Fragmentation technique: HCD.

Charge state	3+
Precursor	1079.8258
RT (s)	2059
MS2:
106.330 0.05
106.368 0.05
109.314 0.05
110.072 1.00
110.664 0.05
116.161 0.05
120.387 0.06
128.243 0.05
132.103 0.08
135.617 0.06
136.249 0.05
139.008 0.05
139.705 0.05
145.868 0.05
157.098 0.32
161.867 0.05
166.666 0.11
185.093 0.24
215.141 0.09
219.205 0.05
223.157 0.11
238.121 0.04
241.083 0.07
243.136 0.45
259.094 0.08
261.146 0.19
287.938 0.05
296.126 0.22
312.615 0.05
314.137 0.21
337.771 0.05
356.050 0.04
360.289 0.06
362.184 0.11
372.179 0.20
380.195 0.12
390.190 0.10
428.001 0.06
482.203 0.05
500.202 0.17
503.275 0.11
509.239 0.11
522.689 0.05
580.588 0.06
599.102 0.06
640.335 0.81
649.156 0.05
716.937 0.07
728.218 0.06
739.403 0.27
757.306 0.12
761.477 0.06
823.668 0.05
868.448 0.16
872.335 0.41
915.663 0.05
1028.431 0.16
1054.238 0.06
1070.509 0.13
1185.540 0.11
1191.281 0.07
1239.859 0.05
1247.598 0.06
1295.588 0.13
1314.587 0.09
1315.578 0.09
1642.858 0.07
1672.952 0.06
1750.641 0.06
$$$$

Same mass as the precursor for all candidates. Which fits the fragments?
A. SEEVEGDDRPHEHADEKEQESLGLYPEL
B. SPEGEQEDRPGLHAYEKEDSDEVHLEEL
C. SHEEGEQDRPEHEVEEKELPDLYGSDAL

(B)

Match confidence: confident, 99%
Labelled peaks: Imm-H at 110.072, y1 at 132.103, a2 at 157.098, b2 at 185.093, EE-H2O internal at 241.083, y2-H2O at 243.136, EE internal at 259.094, y2 at 261.146, b3-H2O at 296.126, b3 at 314.137, HLE-H2O internal at 362.184, y3-H2O at 372.179, HLE internal at 380.195, y3 at 390.190, b5 at 500.202, y4 at 503.275, HLEE internal at 509.239, y5 at 640.335, y6 at 739.403, b7 at 757.306, y7 at 868.448, b8 at 872.335, b9 at 1028.431, y9 at 1070.509, y10 at 1185.540, b12 at 1295.588, y11 at 1314.587